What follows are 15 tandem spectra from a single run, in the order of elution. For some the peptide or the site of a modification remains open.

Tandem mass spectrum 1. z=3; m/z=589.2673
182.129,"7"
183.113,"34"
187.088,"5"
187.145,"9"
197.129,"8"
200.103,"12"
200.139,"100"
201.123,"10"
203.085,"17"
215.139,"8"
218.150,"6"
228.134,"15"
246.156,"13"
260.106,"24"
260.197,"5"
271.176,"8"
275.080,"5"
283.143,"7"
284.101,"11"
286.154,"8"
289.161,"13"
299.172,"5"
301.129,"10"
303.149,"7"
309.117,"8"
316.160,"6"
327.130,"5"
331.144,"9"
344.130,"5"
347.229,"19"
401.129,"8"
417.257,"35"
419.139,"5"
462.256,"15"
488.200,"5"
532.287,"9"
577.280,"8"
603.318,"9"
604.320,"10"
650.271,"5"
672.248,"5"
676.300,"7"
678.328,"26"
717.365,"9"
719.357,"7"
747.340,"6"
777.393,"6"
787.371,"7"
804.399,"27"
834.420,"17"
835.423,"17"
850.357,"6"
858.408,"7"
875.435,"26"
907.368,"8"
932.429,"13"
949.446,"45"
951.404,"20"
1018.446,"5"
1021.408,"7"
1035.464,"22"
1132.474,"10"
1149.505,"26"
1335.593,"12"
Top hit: MAGAVWNC(cam)ASNADNRK isolated at M+1
Est. probability: 99%
Other candidates: none found
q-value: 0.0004 | From protein: Uncharacterized protein (LMXM_31_0140, E9B2D4) | Order not shown by the fragments: M1-A2, N14-K16
Peak assignments: 417.257 (y3), 532.287 (y4), 603.318 (y5), 717.365 (y6), 804.399 (y7), 875.435 (y8), 1035.464 (y9), 1149.505 (y10), 1335.593 (y11), 203.085 (b2), 260.106 (b3), 331.144 (b4), 787.371 (y7-NH3), 858.408 (y8-NH3), 1018.446 (y9-NH3), 1132.474 (y10-NH3), 303.149 (a4), 200.103 (AGA internal), 228.134 (GAV internal), 299.172 (AGAV internal), 604.320 (y5 13C)

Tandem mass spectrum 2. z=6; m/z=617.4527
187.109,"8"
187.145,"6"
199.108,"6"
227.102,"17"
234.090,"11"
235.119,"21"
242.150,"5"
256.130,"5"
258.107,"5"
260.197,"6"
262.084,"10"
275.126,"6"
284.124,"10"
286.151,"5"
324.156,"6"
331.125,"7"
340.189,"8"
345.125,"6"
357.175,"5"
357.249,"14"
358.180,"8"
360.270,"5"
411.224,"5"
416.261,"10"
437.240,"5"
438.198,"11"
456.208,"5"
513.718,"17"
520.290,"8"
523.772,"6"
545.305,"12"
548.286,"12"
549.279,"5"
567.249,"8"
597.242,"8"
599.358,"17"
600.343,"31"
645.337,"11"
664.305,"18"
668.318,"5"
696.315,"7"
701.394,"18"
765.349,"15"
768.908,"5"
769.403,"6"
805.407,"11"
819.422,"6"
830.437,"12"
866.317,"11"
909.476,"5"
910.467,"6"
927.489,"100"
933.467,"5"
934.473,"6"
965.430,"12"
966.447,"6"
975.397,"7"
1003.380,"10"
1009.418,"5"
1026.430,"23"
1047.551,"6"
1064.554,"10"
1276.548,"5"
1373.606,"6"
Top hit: C(cam)TTPHVSQDVPPEIAHPNDESGEHHPEGVELQR isolated at M+1
Est. probability: 80%
Other candidates: C(cam)TTPHVSQDVPPEIAHPN(deam)DESGEHHPEGVELQR, 5%
A deamidated peptide is hard to tell from a heavier isotope of the unmodified one.
From protein: Leucine rich repeat protein (LMXM_28_1990, E9B018)
Peak assignments, assuming the first: 416.261 (y3), 545.305 (y4), 701.394 (y6), 830.437 (y7), 927.489 (y8), 1064.554 (y9), 965.430 (y17 2+), 262.084 (b2), 597.242 (b5), 696.315 (b6), 456.208 (b8 2+), 1026.430 (b9), 513.718 (b9 2+), 286.151 (y2-NH3), 909.476 (y8-H2O), 910.467 (y8-NH3), 523.772 (y9-H2O 2+), 345.125 (b3-H2O), 234.090 (a2), 668.318 (a6), 187.109 (VS internal), 199.108 (TP internal), 227.102 (PE internal), 235.119 (PH internal), 242.150 (LQ internal), 275.126 (HH internal), 284.124 (PEG internal), 324.156 (PPE internal), 331.125 (SQD internal), 340.189 (PEI internal), 411.224 (PEIA internal), 437.240 (PPEI internal), 548.286 (PEIAH internal), 549.279 (PHVSQ internal), 645.337 (PPEIAH internal), 664.305 (PHVSQD internal)

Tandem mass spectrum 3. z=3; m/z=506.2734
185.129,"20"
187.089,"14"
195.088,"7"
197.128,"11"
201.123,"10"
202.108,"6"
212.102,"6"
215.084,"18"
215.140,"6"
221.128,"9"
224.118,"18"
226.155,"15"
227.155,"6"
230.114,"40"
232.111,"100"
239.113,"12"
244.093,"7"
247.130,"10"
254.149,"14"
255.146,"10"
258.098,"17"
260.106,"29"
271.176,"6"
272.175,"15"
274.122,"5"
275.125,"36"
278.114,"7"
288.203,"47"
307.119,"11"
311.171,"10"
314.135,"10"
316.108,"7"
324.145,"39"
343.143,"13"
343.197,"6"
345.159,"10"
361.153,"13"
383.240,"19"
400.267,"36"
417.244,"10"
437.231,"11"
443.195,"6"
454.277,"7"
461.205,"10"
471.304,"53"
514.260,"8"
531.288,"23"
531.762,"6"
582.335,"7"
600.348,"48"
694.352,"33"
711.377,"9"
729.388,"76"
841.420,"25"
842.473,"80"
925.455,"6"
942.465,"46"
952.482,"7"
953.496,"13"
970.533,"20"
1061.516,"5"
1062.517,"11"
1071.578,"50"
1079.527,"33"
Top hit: ALC(cam)VTQLEEAPKR isolated at M+2
Est. probability: 99%
Other candidates: none found
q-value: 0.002 | From protein: Uncharacterized protein (LMXM_31_1910, E9B2W9) | Order not shown by the fragments: A1-L2, P11-R13
Peak assignments: 400.267 (y3), 471.304 (y4), 600.348 (y5), 729.388 (y6), 842.473 (y7), 970.533 (y8), 1071.578 (y9), 185.129 (b2), 345.159 (b3), 383.240 (y3-NH3), 454.277 (y4-NH3), 582.335 (y5-H2O), 711.377 (y6-H2O), 953.496 (y8-NH3), 343.143 (C(cam)VT-H2O internal), 343.197 (TQL internal), 361.153 (C(cam)VT internal)

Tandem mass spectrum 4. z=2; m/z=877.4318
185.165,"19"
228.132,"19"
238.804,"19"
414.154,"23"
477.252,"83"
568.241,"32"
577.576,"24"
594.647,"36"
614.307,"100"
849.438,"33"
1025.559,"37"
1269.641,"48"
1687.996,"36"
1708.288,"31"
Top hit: VNN(deam)GVEDNALLHGC(cam)IK
Est. probability: 70%
Other candidates: VN(deam)NGVEDNALLHGC(cam)IK, 15%
From protein: Deoxyuridine triphosphatase (LMXM_06_0560, E9AKT5)
Peak assignments, assuming the first: 477.252 (y4), 614.307 (y5), 1025.559 (y9), 1269.641 (y11)

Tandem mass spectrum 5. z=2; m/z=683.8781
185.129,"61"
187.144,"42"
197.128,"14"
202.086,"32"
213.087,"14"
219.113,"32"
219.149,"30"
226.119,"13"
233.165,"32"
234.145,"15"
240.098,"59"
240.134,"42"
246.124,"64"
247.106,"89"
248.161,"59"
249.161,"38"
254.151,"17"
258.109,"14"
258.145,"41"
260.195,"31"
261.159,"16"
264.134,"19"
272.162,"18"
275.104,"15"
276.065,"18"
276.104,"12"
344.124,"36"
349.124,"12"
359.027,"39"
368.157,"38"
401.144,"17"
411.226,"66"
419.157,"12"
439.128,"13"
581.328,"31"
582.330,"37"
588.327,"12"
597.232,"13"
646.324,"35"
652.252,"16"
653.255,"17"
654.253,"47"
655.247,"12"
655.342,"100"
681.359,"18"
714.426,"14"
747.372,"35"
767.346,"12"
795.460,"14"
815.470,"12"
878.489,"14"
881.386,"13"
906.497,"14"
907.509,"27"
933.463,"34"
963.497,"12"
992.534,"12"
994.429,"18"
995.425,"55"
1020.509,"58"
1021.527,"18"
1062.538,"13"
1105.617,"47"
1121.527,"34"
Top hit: AIEQQLTGIYTK isolated at M+2
Est. probability: 65%
Other candidates: none of these, 35%
Peak assignments: 248.161 (y2), 411.226 (y3), 581.328 (y5), 795.460 (y7), 185.129 (b2), 906.497 (y8-NH3), 582.330 (y5 13C)

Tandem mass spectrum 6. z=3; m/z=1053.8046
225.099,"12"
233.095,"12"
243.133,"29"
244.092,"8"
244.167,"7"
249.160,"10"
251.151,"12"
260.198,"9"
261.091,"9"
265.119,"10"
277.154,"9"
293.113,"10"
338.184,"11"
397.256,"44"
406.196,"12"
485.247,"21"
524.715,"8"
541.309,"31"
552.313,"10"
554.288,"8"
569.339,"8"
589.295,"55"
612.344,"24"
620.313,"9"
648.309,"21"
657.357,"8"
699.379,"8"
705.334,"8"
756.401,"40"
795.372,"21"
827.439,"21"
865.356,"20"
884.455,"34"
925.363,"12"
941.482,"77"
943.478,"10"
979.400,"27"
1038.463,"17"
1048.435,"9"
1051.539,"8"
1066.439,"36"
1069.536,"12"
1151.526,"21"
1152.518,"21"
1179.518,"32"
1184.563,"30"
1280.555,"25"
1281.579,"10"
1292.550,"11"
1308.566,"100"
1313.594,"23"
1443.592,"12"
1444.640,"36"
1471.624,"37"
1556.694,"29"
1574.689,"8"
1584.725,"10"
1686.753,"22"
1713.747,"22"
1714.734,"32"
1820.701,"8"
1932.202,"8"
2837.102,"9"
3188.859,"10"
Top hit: AREQYGC(cam)NSLEYLEMEDQGGAGSAGSHIK isolated at M+2
Est. probability: 99%
Other candidates: none found
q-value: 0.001 | From protein: Leishmanolysin (LMXM_10_0470, E9AN57) | Order not shown by the fragments: A1-Q4, G25-S26, I28-K29
Peak assignments: 260.198 (y2), 397.256 (y3), 541.309 (y5), 612.344 (y6), 699.379 (y7), 756.401 (y8), 827.439 (y9), 884.455 (y10), 941.482 (y11), 1069.536 (y12), 1184.563 (y13), 1313.594 (y14), 1444.640 (y15), 1686.753 (y17), 485.247 (b4), 648.309 (b5), 705.334 (b6), 865.356 (b7), 979.400 (b8), 1066.439 (b9), 1179.518 (b10), 1308.566 (b11), 1471.624 (b12), 1584.725 (b13), 1713.747 (b14), 1051.539 (y12-H2O), 1048.435 (b9-H2O), 524.715 (b9-H2O 2+), 620.313 (a5), 1151.526 (a10), 225.099 (SH internal), 233.095 (EM-CO internal), 243.133 (LE internal), 244.092 (DQ internal), 249.160 (YL-CO internal), 251.151 (HI internal), 261.091 (EM internal), 265.119 (EY-CO internal), 277.154 (YL internal), 293.113 (EY internal), 338.184 (SHI internal), 406.196 (LEY internal)

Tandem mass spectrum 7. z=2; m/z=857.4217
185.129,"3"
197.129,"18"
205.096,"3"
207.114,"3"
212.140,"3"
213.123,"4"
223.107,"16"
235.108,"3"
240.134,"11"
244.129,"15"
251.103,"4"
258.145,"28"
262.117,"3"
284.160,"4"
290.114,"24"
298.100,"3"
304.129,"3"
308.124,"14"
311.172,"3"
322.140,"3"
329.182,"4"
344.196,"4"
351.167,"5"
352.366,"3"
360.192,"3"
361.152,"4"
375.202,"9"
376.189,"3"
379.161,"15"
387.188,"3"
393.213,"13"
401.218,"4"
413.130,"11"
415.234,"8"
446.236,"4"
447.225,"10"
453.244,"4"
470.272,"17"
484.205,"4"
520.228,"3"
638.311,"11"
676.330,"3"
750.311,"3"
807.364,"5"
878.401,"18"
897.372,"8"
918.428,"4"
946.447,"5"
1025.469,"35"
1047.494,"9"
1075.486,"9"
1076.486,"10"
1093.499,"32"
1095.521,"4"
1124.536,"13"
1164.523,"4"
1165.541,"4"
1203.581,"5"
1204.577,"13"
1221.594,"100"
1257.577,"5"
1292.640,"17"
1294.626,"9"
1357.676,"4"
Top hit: LGSYAPVFAMRDEEK isolated at M+1
Est. probability: 99%
Other candidates: none found
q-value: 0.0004 | From protein: Meiosis-specific nuclear structural protein 1 (LMXM_29_3170, E9B191) | Order not shown by the fragments: L1-S3, D12-K15
Peak assignments: 520.228 (y4), 676.330 (y5), 807.364 (y6), 878.401 (y7), 1025.469 (y8), 1124.536 (y9), 1221.594 (y10), 1292.640 (y11), 258.145 (b3), 387.188 (y3-H2O), 1203.581 (y10-H2O), 1204.577 (y10-NH3), 638.311 (y11-NH3 2+), 240.134 (b3-H2O), 197.129 (PV internal), 207.114 (YA-CO internal), 223.107 (SY-CO internal), 235.108 (YA internal), 251.103 (SY internal), 290.114 (GSY-H2O internal), 304.129 (SYA-H2O internal), 308.124 (GSY internal), 322.140 (SYA internal), 344.196 (PVF internal), 379.161 (GSYA internal), 415.234 (APVF internal)

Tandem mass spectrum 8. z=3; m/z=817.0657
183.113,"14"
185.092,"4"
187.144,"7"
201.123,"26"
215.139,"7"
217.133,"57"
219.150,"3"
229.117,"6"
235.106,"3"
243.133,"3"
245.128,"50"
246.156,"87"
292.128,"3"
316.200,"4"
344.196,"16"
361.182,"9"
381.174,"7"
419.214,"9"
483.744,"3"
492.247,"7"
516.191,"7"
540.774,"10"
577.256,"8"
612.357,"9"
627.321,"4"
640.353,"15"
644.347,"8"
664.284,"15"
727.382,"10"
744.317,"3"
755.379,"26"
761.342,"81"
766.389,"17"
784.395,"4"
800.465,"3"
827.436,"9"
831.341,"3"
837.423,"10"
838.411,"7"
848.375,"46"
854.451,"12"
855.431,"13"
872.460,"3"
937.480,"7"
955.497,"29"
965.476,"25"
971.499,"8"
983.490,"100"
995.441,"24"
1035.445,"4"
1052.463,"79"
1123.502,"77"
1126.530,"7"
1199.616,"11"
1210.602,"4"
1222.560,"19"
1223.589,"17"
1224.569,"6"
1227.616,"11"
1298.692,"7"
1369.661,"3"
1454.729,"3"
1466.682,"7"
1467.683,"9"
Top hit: EVN(deam)GRLNAQPFVAGFSPSSEDAR
Est. probability: 70%
Other candidates: EVNGRLN(deam)AQPFVAGFSPSSEDAR, 25%
Same sequence; the site is what is uncertain.
From protein: Translation elongation factor 1-beta (LMXM_36_1430, E9ASR3)
Peak assignments, assuming the first: 246.156 (y2), 361.182 (y3), 577.256 (y5), 664.284 (y6), 761.342 (y7), 381.174 (y7 2+), 848.375 (y8), 995.441 (y9), 1052.463 (y10), 1123.502 (y11), 1222.560 (y12), 1466.682 (y14), 229.117 (b2), 784.395 (b7), 855.431 (b8), 983.490 (b9), 492.247 (b9 2+), 540.774 (b10 2+), 1227.616 (b11), 1454.729 (b14), 744.317 (y7-NH3), 831.341 (y8-NH3), 1035.445 (y10-NH3), 766.389 (b7-H2O), 837.423 (b8-H2O), 838.411 (b8-NH3), 419.214 (b8-H2O 2+), 965.476 (b9-H2O), 201.123 (a2), 827.436 (a8), 955.497 (a9), 1199.616 (a11), 185.092 (SP internal), 217.133 (PF-CO internal), 235.106 (FS internal), 245.128 (PF internal), 292.128 (GFS internal), 344.196 (PFV internal), 516.191 (PSSED internal), 1467.683 (y14 13C)

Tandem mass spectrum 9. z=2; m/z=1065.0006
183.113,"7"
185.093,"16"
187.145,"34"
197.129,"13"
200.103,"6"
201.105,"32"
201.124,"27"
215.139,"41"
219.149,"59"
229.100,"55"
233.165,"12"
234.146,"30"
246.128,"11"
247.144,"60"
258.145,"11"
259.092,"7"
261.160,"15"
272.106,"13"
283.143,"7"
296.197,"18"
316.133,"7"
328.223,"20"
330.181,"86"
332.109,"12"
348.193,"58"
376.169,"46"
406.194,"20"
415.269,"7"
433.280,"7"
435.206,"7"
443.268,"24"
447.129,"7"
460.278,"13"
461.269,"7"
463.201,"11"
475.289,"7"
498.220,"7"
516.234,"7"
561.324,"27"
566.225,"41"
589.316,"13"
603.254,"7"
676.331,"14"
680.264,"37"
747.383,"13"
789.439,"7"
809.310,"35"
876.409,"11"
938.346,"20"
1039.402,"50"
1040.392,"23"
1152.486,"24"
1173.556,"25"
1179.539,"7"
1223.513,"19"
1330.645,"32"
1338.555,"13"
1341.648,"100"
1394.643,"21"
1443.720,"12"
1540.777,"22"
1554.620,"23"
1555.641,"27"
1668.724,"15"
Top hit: FVTLLSEDALTEENC(cam)GDSK isolated at M+1
Est. probability: 99%
Other candidates: none found
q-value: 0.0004 | From protein: adenine phosphoribosyltransferase (LMXM_26_0140, E9AXZ5) | Order not shown by the fragments: F1-V2, S6-E7, G16-D17, S18-K19
Peak assignments: 234.146 (y2), 406.194 (y4), 566.225 (y5), 680.264 (y6), 809.310 (y7), 938.346 (y8), 1039.402 (y9), 1152.486 (y10), 1223.513 (y11), 1338.555 (y12), 1554.620 (y14), 247.144 (b2), 348.193 (b3), 603.254 (y11-H2O 2+), 330.181 (b3-H2O), 443.268 (b4-H2O), 219.149 (a2), 183.113 (VT-H2O internal), 187.145 (TL-CO internal), 197.129 (TL-H2O internal), 201.124 (VT internal), 215.139 (TL internal), 259.092 (EE internal), 328.223 (TLL internal), 332.109 (SED internal), 447.129 (NC(cam)GD internal)

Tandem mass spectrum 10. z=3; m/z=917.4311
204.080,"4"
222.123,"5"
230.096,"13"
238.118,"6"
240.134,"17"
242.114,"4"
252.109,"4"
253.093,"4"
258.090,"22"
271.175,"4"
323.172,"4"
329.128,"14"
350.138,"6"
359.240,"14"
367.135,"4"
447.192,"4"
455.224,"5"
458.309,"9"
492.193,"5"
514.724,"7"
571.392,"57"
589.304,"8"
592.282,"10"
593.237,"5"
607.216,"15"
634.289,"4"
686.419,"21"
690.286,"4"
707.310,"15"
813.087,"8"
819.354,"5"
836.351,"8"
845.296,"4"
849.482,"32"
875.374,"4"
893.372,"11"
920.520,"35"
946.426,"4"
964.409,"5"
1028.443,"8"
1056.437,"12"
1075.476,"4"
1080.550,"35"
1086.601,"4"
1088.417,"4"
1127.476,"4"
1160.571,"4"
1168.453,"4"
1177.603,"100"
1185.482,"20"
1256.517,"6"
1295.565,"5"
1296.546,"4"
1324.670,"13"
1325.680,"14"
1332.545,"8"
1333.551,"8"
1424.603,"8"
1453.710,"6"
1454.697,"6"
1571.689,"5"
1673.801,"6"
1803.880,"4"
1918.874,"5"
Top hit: APAPGSVNHDEGYEFPC(cam)AYDLVAIR isolated at M+2
Est. probability: 99%
Other candidates: none found
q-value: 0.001 | From protein: Uncharacterized protein (LMXM_14_1430, E9APZ1) | Order not shown by the fragments: A1-A3, P4-E11, G12-Y13, A23-R25
Peak assignments: 359.240 (y3), 458.309 (y4), 571.392 (y5), 686.419 (y6), 849.482 (y7), 920.520 (y8), 1080.550 (y9), 1177.603 (y10), 589.304 (y10 2+), 1324.670 (y11), 1453.710 (y12), 1673.801 (y14), 240.134 (b3), 1075.476 (b11), 1295.565 (b13), 1424.603 (b14), 271.175 (y2-NH3), 1160.571 (y10-NH3), 222.123 (b3-H2O), 230.096 (PC(cam)-CO internal), 242.114 (PGS internal), 252.109 (NH internal), 253.093 (HD internal), 258.090 (PC(cam) internal), 323.172 (PAPG internal), 329.128 (PC(cam)A internal), 367.135 (NHD internal), 455.224 (PGSVN internal), 492.193 (PC(cam)AY internal), 592.282 (PGSVNH internal), 607.216 (PC(cam)AYD internal), 1325.680 (y11 13C)

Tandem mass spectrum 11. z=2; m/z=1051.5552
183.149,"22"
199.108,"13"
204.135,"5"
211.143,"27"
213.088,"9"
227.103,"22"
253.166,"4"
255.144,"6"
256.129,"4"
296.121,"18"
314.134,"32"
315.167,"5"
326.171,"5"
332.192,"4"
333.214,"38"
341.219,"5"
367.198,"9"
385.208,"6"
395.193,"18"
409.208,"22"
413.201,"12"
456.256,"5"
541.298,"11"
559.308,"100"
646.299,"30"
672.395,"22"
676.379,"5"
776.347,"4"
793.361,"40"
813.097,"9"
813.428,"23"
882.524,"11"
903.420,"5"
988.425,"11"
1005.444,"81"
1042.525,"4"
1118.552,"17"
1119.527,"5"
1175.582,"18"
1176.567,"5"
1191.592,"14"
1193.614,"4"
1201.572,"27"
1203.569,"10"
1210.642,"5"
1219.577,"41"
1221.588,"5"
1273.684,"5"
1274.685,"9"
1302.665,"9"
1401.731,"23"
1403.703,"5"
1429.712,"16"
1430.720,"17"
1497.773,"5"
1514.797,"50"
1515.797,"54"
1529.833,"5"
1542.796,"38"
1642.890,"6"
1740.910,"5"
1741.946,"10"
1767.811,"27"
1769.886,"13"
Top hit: RVC(cam)TEFPDITPILPESVK isolated at M+1
Est. probability: 90%
Other candidates: none found
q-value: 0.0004 | From protein: Asparagine synthetase a (LMXM_26_0830, E9AY61) | Order not shown by the fragments: R1-E5, P7-D8, I9-T10, P11-I12, P14-E15, S16-K18
Peak assignments: 333.214 (y3), 559.308 (y5), 672.395 (y6), 882.524 (y8), 646.299 (b5), 793.361 (b6), 1005.444 (b8), 1219.577 (b10), 1429.712 (b12), 1542.796 (b13), 541.298 (y5-H2O), 776.347 (b6-NH3), 988.425 (b8-NH3), 1201.572 (b10-H2O), 1514.797 (a13), 1042.525 (p-NH3 2+), 183.149 (PI-CO internal), 199.108 (TP internal), 211.143 (PI internal), 213.088 (PD internal), 227.103 (PE internal), 296.121 (PES-H2O internal), 314.134 (PES internal), 326.171 (PDI internal), 413.201 (PESV internal), 1430.720 (b12 13C), 1515.797 (a13 13C)

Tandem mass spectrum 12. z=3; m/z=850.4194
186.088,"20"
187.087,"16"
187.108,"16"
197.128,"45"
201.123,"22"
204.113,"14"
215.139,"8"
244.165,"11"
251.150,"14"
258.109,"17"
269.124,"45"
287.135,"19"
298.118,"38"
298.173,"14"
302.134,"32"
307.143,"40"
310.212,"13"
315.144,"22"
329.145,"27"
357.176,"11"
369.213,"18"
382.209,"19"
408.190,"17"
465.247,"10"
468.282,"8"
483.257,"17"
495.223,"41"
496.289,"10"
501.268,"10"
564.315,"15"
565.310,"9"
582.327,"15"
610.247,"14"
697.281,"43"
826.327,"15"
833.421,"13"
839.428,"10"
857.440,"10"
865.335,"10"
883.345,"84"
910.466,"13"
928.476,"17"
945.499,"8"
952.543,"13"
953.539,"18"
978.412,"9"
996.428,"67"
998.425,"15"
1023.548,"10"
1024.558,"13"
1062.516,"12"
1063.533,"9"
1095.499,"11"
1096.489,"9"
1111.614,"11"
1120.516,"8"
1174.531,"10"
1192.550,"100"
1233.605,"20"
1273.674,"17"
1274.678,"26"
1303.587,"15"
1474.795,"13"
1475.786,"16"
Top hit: NATLTVQEALWQPVLGESDSTC(cam)K isolated at M+2
Est. probability: 98%
Other candidates: none found
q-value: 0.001 | From protein: Paraflagellar rod component (LMXM_36_4780, E9ATR2) | Order not shown by the fragments: N1-A2, L4-T5, V6-E8, L10-Q12, C22-K23
Peak assignments: 307.143 (y2), 408.190 (y3), 495.223 (y4), 610.247 (y5), 697.281 (y6), 826.327 (y7), 883.345 (y8), 996.428 (y9), 1095.499 (y10), 1192.550 (y11), 186.088 (b2), 287.135 (b3), 501.268 (b5), 857.440 (b8), 928.476 (b9), 865.335 (y8-H2O), 978.412 (y9-H2O), 1174.531 (y11-H2O), 1303.587 (y12-NH3), 269.124 (b3-H2O), 382.209 (b4-H2O), 483.257 (b5-H2O), 582.327 (b6-H2O), 839.428 (b8-H2O), 910.466 (b9-H2O), 1023.548 (b10-H2O), 197.128 (PV internal), 201.123 (TV internal), 215.139 (TL internal), 258.109 (QE internal), 310.212 (PVL internal), 315.144 (WQ internal), 329.145 (QEA internal), 357.176 (VQE internal), 1024.558 (b10-H2O 13C)

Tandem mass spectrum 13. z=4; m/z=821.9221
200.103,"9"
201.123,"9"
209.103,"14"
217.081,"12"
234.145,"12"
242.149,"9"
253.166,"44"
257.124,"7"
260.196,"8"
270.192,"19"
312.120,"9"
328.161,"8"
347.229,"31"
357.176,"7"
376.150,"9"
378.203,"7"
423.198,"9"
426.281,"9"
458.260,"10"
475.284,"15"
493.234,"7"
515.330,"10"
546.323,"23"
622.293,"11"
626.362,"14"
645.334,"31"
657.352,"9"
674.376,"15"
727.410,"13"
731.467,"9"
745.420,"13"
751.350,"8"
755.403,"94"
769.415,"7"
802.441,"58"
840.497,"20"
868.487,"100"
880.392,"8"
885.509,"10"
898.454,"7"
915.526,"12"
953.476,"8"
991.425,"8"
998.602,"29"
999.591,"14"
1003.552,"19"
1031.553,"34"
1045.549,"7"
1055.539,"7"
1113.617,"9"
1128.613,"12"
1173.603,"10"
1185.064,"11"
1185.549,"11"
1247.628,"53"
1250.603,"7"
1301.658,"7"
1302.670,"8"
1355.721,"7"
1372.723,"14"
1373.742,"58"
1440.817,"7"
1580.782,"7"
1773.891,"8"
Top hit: VAVRAEELYTDLQDVAHAQEELGAQAQSIK isolated at M+2
Est. probability: 95%
Other candidates: none found
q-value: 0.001 | From protein: adenylate cyclase (LMXM_05_0050, E9AKA9) | Order not shown by the fragments: V1-R4, A5-E6, T10-D11, L12-V15, I29-K30
Peak assignments: 260.196 (y2), 347.229 (y3), 475.284 (y4), 546.323 (y5), 674.376 (y6), 745.420 (y7), 802.441 (y8), 915.526 (y9), 458.260 (y9 2+), 1173.603 (y11), 1301.658 (y12), 1372.723 (y13), 1580.782 (y15), 426.281 (b4), 626.362 (b6), 755.403 (b7), 378.203 (b7 2+), 868.487 (b8), 1031.553 (b9), 1247.628 (b11), 1773.891 (b16), 1055.539 (b19 2+), 657.352 (y6-NH3), 727.410 (y7-H2O), 953.476 (y18-NH3 2+), 840.497 (a8), 1003.552 (a9), 200.103 (AQ internal), 201.123 (SI internal), 209.103 (AH internal), 217.081 (TD internal), 242.149 (LQ internal), 257.124 (GAQ internal), 328.161 (QAQ internal), 357.176 (DLQ internal), 423.198 (DVAH internal), 1302.670 (y12 13C)

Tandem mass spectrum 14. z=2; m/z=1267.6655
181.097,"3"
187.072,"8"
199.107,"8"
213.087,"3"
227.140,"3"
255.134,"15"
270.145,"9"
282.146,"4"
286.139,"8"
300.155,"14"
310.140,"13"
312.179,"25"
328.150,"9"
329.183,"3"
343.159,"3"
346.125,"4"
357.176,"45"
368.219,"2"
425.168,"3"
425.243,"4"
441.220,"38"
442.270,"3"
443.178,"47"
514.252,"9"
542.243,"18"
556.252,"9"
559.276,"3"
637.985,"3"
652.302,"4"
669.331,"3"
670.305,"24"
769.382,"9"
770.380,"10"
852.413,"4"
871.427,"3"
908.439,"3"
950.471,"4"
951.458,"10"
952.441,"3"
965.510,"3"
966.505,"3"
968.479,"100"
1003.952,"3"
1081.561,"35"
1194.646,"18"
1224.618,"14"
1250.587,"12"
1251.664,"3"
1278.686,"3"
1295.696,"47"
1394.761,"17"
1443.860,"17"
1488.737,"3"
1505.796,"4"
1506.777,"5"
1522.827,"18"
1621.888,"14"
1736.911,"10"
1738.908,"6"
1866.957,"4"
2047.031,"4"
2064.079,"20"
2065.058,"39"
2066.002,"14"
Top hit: DAIGLPTEDVQVTLLPTTIDEHR isolated at M+1
Est. probability: 99%
Other candidates: none found
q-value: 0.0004 | From protein: Paraflagellar rod component (LMXM_36_4780, E9ATR2) | Order not shown by the fragments: D1-A2, L5-E8, H22-R23
Peak assignments: 312.179 (y2), 441.220 (y3), 556.252 (y4), 669.331 (y5), 770.380 (y6), 871.427 (y7), 968.479 (y8), 1081.561 (y9), 1194.646 (y10), 1295.696 (y11), 1394.761 (y12), 1522.827 (y13), 1621.888 (y14), 1736.911 (y15), 187.072 (b2), 300.155 (b3), 357.176 (b4), 652.302 (y5-NH3), 950.471 (y8-H2O), 951.458 (y8-NH3), 1505.796 (y13-NH3), 2047.031 (y18-NH3), 282.146 (b3-H2O), 329.183 (a4), 181.097 (PT-H2O internal), 199.107 (PT internal), 310.140 (PTE-H2O internal), 328.150 (PTE internal), 343.159 (DVQ internal), 346.125 (TED internal), 443.178 (PTED internal), 542.243 (PTEDV internal), 670.305 (PTEDVQ internal)

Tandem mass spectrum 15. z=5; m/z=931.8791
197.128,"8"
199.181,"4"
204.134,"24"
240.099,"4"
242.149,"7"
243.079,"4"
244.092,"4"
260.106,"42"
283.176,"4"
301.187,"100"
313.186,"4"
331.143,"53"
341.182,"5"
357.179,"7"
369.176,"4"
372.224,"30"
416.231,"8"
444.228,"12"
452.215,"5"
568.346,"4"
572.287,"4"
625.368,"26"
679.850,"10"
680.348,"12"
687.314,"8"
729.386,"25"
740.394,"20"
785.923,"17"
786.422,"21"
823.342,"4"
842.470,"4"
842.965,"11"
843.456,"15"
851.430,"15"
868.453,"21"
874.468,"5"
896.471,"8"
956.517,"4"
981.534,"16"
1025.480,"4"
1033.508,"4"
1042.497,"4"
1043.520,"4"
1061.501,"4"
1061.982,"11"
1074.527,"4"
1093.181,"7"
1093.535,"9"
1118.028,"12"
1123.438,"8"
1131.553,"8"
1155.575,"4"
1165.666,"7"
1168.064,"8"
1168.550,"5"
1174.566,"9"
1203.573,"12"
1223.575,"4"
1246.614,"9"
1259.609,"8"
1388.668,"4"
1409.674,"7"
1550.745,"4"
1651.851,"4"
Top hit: ERVTMLLSHYQVLLPVEQASFM(ox)QELERYNQEQQTSALAR isolated at M+3
Est. probability: 25%
Other candidates: ERVTMLLSHYQVLLPVEQASFM(ox)QELERYN(deam)QEQQTSALAR isolated at M+2, 25%; ERVTMLLSHYQVLLPVEQASFM(ox)QELERYNQ(deam)EQQTSALAR isolated at M+2, 5%; none of these, 45%
A deamidated peptide is hard to tell from a heavier isotope of the unmodified one.
Peak assignments, assuming the first: 874.468 (y8), 1131.553 (y10), 679.850 (b11 2+), 729.386 (b12 2+), 785.923 (b13 2+), 842.470 (b14 2+), 680.348 (b11 2+ 13C), 786.422 (b13 2+ 13C), 842.965 (b14 2+ 13C)

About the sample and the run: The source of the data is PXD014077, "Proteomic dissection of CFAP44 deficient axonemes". Biological source: Leishmania mexicana MHOM/GT/2001/U1103. Experimental condition: strain: MHOM/GT/2001/U1103 Cas9 T7; material: flagellar skeletons (axonemes) of promastigotes; genotype: parental (Cas9 T7); extract: detergent- and salt-insoluble flagellar skeleton fraction. Proteins were proteolysed with trypsin. Acquisition: HCD on Q Exactive.